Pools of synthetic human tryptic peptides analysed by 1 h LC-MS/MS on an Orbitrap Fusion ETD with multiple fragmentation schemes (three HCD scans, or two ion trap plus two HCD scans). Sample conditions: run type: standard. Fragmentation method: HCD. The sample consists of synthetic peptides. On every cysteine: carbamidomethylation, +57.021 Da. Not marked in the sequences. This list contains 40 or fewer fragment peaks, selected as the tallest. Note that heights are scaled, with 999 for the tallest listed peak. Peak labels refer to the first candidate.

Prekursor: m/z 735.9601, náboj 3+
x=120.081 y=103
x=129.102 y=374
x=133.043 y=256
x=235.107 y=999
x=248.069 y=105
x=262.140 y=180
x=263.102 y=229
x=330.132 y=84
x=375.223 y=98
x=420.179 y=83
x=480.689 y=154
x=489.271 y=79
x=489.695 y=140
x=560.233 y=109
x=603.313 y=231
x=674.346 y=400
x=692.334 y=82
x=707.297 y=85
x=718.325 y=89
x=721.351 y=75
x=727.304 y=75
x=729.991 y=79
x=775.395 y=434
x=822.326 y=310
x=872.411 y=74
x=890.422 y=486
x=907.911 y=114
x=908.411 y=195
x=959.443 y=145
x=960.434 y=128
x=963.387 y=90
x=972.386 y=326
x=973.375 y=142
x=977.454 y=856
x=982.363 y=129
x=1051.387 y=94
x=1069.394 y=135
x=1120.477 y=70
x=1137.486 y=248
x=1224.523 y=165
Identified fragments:
y(2) +DK	262.140
y(3) +L	375.223
y(4) +N	489.271
y(5) +N	603.313
y(6) +A	674.346
y(7) +T	775.395
y(8) +D	890.422
y(9) +S	977.454
y(10) +C	1137.486
y(11) +S	1224.523
y(17)++	972.386
b(2) +DF	263.102
b(6)	707.297
b(7) +D	822.326
b(8) +C	982.363
b(9) +S	1069.394
y(1)-H2O	129.102
y(8)-H2O	872.411
y(9)-H2O	959.443
y(9)-NH3	960.434
y(10)-NH3	1120.477
y(10)-H2O++	560.233
y(17)-H2O++	963.387
b(9)-H2O	1051.387
a(2)	235.107
int(CS)	248.069
immonium F	120.081
immonium C(cam)	133.043
Best candidate: DFSKDNDCSCSDTANNLDK
Confidence: confident
PTMs: only the fixed ones
Molecular formula: C85H132N26O39S2
Precursor mass error: -0.1 ppm
Observed mass: 2204.858 Da
Stretches of unproven order: D1-F2, S3-N6, D18-K19